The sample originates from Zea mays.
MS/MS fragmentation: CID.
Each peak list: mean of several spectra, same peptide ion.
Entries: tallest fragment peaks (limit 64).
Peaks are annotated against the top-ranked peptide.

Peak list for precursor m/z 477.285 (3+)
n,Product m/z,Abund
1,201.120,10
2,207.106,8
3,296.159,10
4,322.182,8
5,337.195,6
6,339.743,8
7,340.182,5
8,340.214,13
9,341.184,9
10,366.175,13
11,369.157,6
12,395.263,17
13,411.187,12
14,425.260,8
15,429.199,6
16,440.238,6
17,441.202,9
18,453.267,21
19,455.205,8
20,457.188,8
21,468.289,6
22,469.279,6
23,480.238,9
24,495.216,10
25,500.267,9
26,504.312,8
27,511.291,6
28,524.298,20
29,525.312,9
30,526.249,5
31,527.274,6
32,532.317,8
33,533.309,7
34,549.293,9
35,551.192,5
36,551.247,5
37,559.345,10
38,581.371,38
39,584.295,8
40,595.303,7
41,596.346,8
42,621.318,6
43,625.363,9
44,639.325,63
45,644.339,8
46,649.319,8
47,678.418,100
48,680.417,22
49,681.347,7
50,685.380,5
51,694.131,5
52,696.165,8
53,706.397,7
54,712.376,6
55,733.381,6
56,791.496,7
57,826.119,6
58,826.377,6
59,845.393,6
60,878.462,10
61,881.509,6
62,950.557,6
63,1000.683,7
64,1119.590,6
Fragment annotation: 322.182 (int. LAH), 337.195 (y3-H2O), 340.182 (b3), 395.263 (int. PLLA), 453.267 (b4), 468.289 (y4), 524.298 (b5), 532.317 (int. PLLAH), 581.371 (y5), 621.318 (b6-H2O), 639.325 (b6), 678.418 (y6), 791.496 (y7)
Interpretation: PLELADIPLLAHK (confidence 0.99)
Modifications: none | Calculated monoisotopic mass: 1428.8341 Da | Share of listed intensity explained: 43% | Taxon: Zea mays | Residues the ladder does not order: P1-E3, L10-K13